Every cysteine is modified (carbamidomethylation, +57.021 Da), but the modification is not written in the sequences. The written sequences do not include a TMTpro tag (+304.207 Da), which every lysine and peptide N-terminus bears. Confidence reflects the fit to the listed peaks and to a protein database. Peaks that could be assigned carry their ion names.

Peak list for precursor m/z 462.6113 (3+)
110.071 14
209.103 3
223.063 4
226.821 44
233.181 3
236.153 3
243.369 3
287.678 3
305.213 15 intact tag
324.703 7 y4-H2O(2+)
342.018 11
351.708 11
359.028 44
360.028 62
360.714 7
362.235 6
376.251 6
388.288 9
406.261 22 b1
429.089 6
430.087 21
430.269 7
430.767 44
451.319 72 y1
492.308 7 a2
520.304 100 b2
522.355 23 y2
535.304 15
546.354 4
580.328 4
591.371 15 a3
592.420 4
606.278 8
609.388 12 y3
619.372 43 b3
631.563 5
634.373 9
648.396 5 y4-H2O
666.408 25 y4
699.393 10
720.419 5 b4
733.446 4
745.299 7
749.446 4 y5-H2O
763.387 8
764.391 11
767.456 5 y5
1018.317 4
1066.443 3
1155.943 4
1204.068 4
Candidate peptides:
1. TNVTGSAK (confident, 99%)
Molecular formula: C47[13C]14H106N12[15N]4O19; Calculated monoisotopic mass: 1384.8171 Da; Intensity explained: 46%; Bonds covered: 7 of 7; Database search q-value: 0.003; Neutral mass: 1384.812 Da

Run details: Proteins were subjected to digestion with trypsin. Source instrument: Orbitrap Fusion Lumos.